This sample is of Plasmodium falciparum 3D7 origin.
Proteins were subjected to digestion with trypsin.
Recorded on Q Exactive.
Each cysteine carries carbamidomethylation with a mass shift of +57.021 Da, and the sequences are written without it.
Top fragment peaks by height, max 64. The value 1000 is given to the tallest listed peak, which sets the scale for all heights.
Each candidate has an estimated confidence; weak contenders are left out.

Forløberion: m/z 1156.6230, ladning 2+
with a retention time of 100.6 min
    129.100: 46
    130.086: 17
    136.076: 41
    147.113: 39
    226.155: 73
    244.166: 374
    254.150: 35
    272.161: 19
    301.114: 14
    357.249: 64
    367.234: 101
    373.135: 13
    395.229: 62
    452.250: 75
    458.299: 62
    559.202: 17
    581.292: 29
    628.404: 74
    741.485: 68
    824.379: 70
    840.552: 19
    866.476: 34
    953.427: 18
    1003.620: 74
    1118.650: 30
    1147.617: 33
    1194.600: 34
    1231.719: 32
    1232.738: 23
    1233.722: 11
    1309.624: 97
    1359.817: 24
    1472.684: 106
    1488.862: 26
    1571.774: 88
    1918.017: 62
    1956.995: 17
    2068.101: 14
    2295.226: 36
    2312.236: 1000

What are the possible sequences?
[Gln->pyro-Glu]-QGLLGENEEKLDYVLGLTLPK (confidence 0.99)

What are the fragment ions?
ion	m/z
y1-NH3	130.09
imm(Y)	136.08
y1	147.11
y2-H2O	226.16
y2	244.17
a3	254.15
internal GLT	272.16
internal GEN	301.11
y3	357.25
a4	367.23
internal ENE	373.14
b4	395.23
b5	452.25
y4	458.30
b6	581.29
y6	628.40
y7	741.49
b8	824.38
y8	840.55
y15++	866.48
b9	953.43
y9	1003.62
y10	1118.65
parent-H2O++	1147.62
b11	1194.60
y11	1231.72
b12	1309.62
y12	1359.82
b13	1472.68
y13	1488.86
b14	1571.77
y17	1918.02
parent	2312.24

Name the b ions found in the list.
b4, b5, b6, b8, b9, b11, b12, b13 and b14.

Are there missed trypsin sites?
Cleavage did not occur after K10; the total is 1.

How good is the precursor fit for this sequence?
Compared with the calculated m/z (1156.6228), the error amounts to +0.1 ppm.